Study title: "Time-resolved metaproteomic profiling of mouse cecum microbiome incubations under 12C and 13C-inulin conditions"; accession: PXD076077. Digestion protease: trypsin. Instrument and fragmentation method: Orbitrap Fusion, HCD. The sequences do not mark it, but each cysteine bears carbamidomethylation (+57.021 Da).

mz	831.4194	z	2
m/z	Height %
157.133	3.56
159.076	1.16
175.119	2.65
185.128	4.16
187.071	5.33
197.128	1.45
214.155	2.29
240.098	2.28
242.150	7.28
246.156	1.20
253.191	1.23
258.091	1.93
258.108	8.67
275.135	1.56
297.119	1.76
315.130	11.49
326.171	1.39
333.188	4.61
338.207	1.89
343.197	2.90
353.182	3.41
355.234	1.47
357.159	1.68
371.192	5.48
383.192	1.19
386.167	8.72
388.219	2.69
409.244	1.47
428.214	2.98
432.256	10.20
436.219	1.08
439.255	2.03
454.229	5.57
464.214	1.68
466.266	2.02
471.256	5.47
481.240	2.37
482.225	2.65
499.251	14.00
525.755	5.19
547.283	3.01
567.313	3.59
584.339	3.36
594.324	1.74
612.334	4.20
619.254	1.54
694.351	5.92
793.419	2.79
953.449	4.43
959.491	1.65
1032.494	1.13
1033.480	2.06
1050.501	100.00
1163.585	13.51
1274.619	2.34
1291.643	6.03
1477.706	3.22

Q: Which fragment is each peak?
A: 175.119: y(1) +R, 246.156: y(2) +A, 333.188: y(3) +S, 432.256: y(4) +V, 547.283: y(5) +D, 694.351: y(6) +F, 793.419: y(7) +V, 953.449: y(8) +C, 1050.501: y(9) +P, 525.755: y(9) 2+, 1163.585: y(10) +L, 1291.643: y(11) +Q, 1477.706: y(13) +GE, 185.128: b(2) +IA, 242.150: b(3) +G, 371.192: b(4) +E, 499.251: b(5) +Q, 612.334: b(6) +L, 1032.494: y(9)-H2O, 1033.480: y(9)-NH3, 1274.619: y(11)-NH3, 353.182: b(4)-H2O, 481.240: b(5)-H2O, 482.225: b(5)-NH3, 594.324: b(6)-H2O, 157.133: a(2), 214.155: a(3), 343.197: a(4), 471.256: a(5), 584.339: a(6), 159.076: int(SA), 187.071: int(GE), 240.098: int(EQ-H2O), 258.091: int(PC), 258.108: int(EQ), 297.119: int(GEQ-H2O), 315.130: int(GEQ), 357.159: int(PCV), 386.167: int(AGEQ), 428.214: int(GEQL), 619.254: int(PCVFD)

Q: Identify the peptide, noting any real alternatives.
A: IAGEQLPCVFDVSAR, 99%